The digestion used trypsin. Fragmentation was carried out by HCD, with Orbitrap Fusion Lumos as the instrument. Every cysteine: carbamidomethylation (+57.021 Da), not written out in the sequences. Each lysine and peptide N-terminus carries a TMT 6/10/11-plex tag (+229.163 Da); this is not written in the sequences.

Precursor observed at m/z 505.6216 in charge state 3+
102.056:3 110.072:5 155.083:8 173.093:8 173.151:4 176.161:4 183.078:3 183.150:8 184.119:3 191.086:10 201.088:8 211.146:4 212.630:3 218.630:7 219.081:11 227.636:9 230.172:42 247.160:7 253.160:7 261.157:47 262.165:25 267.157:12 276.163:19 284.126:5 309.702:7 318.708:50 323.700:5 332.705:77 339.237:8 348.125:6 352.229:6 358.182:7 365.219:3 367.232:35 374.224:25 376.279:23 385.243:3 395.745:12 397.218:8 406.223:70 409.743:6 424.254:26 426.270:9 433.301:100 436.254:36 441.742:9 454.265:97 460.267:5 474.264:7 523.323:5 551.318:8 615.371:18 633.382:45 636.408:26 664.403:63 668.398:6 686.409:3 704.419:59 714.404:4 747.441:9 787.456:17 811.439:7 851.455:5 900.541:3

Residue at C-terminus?
Residue: lysine (K).

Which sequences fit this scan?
{"HSPLM[Oxidation]AEAGK": 0.99}

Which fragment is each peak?
102.056: imm E
110.072: imm H
173.093: int(AE-CO)
183.078: int(AE-H2O)
183.150: int(PL-CO)
184.119: b1^2+
191.086: int(M[Oxidation]A-CO)
201.088: int(AE)
211.146: int(PL)
218.630: b2-H2O^2+
219.081: int(M[Oxidation]A)
227.636: b2^2+
230.172: cleaved tag
267.157: b3-H2O^2+
276.163: b3^2+
323.700: b4-H2O^2+
332.705: b4^2+
339.237: a1
348.125: int(M[Oxidation]AE)
358.182: int(PLM[Oxidation])
367.232: b1
376.279: y1
397.218: b5-H2O^2+
406.223: b5^2+
426.270: a2
433.301: y2
436.254: b2-H2O
441.742: b6^2+
454.265: b2
474.264: y7-NH3^2+
523.323: a3
551.318: b3
615.371: y4-H2O
633.382: y4
636.408: a4
664.403: b4
686.409: y5-H2O
704.419: y5
747.441: b5-CH4SO
787.456: y6-CH4SO
811.439: b5
851.455: y6
900.541: y7-CH4SO